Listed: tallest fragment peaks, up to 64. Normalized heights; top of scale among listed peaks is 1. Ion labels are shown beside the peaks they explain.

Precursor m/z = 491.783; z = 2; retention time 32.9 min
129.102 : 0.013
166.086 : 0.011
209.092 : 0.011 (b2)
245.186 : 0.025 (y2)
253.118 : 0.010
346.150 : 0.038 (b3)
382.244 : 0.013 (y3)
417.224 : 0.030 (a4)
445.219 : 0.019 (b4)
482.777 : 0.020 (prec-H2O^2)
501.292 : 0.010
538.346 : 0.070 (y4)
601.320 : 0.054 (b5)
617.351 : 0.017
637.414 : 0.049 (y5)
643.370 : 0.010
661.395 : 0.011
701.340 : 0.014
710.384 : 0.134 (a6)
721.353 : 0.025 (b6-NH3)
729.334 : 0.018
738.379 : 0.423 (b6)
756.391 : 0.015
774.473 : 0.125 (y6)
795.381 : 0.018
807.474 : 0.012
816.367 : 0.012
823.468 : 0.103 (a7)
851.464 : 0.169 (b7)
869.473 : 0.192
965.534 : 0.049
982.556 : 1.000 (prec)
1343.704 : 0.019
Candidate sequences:
1. [-17.0265]-QPHVRHLL: 99%
Mods: cyclisation to pyroglutamate on the N-terminus | Chemical formula: C45H71N15O10 | Calculated monoisotopic mass: 981.5508 Da | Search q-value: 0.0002 | Protein: Nuclear pore complex protein Nup155 (NUP155, O75694) | Position in protein: 158-165 | Organism: Homo sapiens | Measured neutral mass: 981.551 Da

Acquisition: The sample under study is from Homo sapiens. Recorded for this sample: strain: C8166; material: T cell line cells; treatment: uninfected; extract: HLA class I-bound peptides (W6/32 immunoprecipitation). The samples were not digested with a protease. Instrument | Orbitrap Fusion Lumos.